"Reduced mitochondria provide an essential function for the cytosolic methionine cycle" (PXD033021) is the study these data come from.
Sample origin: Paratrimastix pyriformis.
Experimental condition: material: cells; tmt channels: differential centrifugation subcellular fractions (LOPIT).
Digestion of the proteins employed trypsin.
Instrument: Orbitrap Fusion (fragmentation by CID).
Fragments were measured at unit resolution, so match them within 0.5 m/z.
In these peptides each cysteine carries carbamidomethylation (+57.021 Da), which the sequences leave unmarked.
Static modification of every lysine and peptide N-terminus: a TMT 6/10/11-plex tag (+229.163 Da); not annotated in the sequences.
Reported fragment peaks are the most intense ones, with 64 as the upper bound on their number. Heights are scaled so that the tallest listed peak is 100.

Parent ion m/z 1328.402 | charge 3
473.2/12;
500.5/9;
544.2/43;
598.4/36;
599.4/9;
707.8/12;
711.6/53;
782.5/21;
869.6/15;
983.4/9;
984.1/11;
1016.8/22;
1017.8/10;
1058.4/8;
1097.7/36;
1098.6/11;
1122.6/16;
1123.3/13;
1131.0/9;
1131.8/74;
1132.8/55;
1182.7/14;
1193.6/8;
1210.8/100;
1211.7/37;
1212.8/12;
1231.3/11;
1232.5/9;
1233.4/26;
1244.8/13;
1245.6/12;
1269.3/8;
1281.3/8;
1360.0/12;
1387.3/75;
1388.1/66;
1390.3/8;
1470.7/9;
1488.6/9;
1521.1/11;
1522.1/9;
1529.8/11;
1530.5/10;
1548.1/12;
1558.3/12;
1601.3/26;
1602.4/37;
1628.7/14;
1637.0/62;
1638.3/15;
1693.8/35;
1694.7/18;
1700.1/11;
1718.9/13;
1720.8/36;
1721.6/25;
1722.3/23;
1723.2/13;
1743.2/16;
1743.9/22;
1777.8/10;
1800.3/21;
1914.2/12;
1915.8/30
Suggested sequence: GVIVIASGGGGIPVISDEAGGFTGVEAVIDKDLAGQR
Confidence in the match: strong
Mods: only the fixed ones; Calculated mass: 3982.1781 Da; Protein match: Carbamate kinase (PAPYR_6208, A0ABQ8UFR7); Residues: 190-226; Neutral mass: 3982.184 Da
Labelled peaks: 544.2 (y5+), 598.4 (b4+), 599.4 (b4+ iso1), 711.6 (b5+), 782.5 (b6+), 869.6 (b7+), 1016.8 (y7+), 1017.8 (y7+ iso1), 1097.7 (b11+), 1098.6 (b11+ iso1), 1131.8 (y20++ or y8+), 1182.7 (a12+), 1210.8 (b12+), 1211.7 (b12+ iso1), 1244.8 (y9+), 1245.6 (y9+ iso1), 1387.3 (y25++), 1601.3 (y31++), 1637.0 (y32++), 1693.8 (y33++), 1700.1 (y14+), 1720.8 (b32++), 1743.2 (y34++)